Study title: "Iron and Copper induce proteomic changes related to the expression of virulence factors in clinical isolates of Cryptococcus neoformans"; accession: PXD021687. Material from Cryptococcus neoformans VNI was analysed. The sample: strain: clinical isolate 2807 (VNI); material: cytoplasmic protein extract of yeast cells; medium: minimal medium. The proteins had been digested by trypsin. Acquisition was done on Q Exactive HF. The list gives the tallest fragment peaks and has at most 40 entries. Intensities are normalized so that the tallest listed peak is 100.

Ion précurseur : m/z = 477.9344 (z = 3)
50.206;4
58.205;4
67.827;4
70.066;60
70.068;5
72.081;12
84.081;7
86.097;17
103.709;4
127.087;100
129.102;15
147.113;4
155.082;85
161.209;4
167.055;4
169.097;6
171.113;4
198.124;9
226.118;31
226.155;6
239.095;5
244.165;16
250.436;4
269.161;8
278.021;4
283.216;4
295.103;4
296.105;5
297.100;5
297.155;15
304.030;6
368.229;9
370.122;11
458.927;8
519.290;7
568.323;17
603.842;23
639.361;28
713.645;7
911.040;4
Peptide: GPAAVVTHRPMAPK
Confidence in the match: strong, 90%
Next best: none close
Formula: C63H106N20O16S | Calculated monoisotopic mass: 1430.7816 Da | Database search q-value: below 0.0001 | Order taken from the database: V5-A12
Interpreted peaks:
50.206;4 "unknown"
58.205;4 "unknown"
67.827;4 "unknown"
70.066;60 "imm(P)"
70.068;5 "unknown"
72.081;12 "imm(V)"
84.081;7 "imm(K-NH3)"
86.097;17 "unknown"
103.709;4 "unknown"
127.087;100 "a2"
129.102;15 "y1-H2O"
147.113;4 "y1"
155.082;85 "b2"
161.209;4 "unknown"
167.055;4 "unknown"
169.097;6 "PA internal"
171.113;4 "AV internal"
198.124;9 "a3"
226.118;31 "b3"
226.155;6 "y2-H2O"
239.095;5 "unknown"
244.165;16 "y2"
250.436;4 "unknown"
269.161;8 "a4"
278.021;4 "unknown"
283.216;4 "unknown"
295.103;4 "unknown"
296.105;5 "unknown"
297.100;5 "unknown"
297.155;15 "b4"
304.030;6 "unknown"
368.229;9 "unknown"
370.122;11 "unknown"
458.927;8 "y13+++"
519.290;7 "unknown"
568.323;17 "y10++"
603.842;23 "y11++"
639.361;28 "y12++"
713.645;7 "unknown"
911.040;4 "unknown"